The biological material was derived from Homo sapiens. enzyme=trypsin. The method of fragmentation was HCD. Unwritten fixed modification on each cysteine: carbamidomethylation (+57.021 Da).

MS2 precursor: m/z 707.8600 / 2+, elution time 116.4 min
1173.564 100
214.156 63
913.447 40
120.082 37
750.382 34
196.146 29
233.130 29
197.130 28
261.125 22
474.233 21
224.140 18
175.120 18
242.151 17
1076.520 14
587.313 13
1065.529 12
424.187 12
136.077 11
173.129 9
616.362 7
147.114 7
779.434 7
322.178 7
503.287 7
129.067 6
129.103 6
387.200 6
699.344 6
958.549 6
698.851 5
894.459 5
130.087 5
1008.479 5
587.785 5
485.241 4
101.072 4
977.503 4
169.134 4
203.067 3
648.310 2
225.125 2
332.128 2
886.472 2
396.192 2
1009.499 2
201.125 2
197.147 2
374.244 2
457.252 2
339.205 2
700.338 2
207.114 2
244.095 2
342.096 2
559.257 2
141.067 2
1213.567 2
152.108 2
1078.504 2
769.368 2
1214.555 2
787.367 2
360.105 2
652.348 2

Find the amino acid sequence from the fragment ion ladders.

The precursor has m/z 707.8600 and charge 2+, which gives a neutral mass of 1413.705 Da.

Take water plus a proton (19.018) as the start and read the y series from the C-terminus:
y1 175.120: +156.102 = R
y3 387.200: +212.080 = perhaps D + P (order unknown)
y4 474.233: +87.033 = S
y5 587.313: +113.080 = L/I
y6 750.382: +163.069 = Y
y7 913.447: +163.065 = Y
y8 1076.520: +163.073 = Y
y9 1173.564: +97.044 = P
Final y -> MH+: 241.15 = perhaps L/I + Q (order unknown)

Reading from the N-terminal end, the b series starts at a proton (1.007):
b2 242.151: +241.144 = perhaps L/I + Q (order unknown)
b3 339.205: +97.054 = P

What the steps support is <gap 241.144>PYYYLS<gap 212.080>R; they leave the rest open. Any L could be I.

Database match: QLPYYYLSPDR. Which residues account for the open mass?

- QL: calculated 241.143, observed 241.144
- PD: calculated 212.080, observed 212.080
The whole peptide comes to 1413.693 Da, against 1413.705 measured.

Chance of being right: 0.99
Explained peaks:
* 1173.564 = y9
* 214.156 = a2
* 913.447 = y7
* 750.382 = y6
* 233.130 = int. PY-CO
* 261.125 = int. PY
* 474.233 = y4
* 224.140 = b2-H2O
* 175.120 = y1
* 242.151 = b2
* 1076.520 = y8
* 587.313 = y5
* 424.187 = int. PYY
* 136.077 = imm Y
* 173.129 = int. LS-CO
* 322.178 = b3-NH3
* 387.200 = y3
* 699.344 = precursor-NH3(2+)
* 698.851 = precursor-H2O(2+)
* 485.241 = b4-NH3
* 101.072 = a1
* 648.310 = b5-NH3
* 225.125 = b2-NH3
* 201.125 = int. LS
* 339.205 = b3
* 700.338 = int. PYYYL
* 787.367 = int. PYYYLS